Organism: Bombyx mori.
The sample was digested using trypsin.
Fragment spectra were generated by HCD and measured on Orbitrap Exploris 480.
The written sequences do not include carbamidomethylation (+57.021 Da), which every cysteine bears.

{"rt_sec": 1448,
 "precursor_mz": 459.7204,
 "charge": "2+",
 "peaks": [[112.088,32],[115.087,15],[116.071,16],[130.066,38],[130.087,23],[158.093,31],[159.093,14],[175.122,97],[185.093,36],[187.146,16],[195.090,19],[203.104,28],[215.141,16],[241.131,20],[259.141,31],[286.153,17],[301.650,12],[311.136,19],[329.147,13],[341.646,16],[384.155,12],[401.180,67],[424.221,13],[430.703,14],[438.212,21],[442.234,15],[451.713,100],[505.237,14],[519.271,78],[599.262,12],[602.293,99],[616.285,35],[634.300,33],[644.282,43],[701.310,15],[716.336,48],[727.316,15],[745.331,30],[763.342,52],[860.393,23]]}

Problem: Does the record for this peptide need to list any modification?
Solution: None.

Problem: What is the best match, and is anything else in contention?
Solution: TTNPSNER
Certainty: 98%

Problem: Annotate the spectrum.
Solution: 602.293 -> y(5), 175.122 -> y(1), 401.180 -> y(3)-NH3, 716.336 -> y(6), 185.093 -> b(2)-H2O, 112.088 -> Imm-R-NH3, 158.093 -> y(1)-NH3, 203.104 -> b(2), 286.153 -> y(2)-H2O, 505.237 -> y(4), 301.650 -> y(5)^2

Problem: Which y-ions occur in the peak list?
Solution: y1, y4, y5 and y6.

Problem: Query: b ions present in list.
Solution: b2.

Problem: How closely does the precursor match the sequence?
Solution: Expected m/z 459.7174; deviation +6.5 ppm.